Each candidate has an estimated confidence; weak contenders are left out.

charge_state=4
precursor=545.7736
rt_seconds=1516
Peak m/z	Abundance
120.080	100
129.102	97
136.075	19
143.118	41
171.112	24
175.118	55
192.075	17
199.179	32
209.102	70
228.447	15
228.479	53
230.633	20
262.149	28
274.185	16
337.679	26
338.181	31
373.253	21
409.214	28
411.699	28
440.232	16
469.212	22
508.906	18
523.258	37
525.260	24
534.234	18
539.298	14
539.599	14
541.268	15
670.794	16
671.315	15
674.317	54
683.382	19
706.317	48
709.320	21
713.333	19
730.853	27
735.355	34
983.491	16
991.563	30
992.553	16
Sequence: ADNRQQHSFIGSTNNHVVR
Posterior probability: 90%
Modified residues: none; Elemental formula: C90H142N34O30; Error: +1.0 ppm; Share of listed intensity explained: 25%; Bond coverage: 7 of 18; Source protein: Plakophilin-4 (PKP4, Q99569); Position in protein: 172-190; Measured neutral mass: 2179.065 Da; Order taken from the database: A1-Q6, H7-S8, F9-I10, G11-S12, T13-H16
What each peak is:
- 120.080: imm F
- 175.118: y1
- 274.185: y2
- 373.253: y3
- 469.212: b8²⁺
- 534.234: b9-NH3²⁺
- 541.268: p-H2O⁴⁺
- 671.315: b12²⁺
- 713.333: b6
- 983.491: y9

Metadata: This one is from Homo sapiens. Sample details: strain: HEK-293T; material: nuclear extract; extract: mNeonGreen-Trap immunoprecipitation. Proteolysis: trypsin. For these measurements the instrument was Orbitrap Exploris 480 and fragmentation was done by HCD.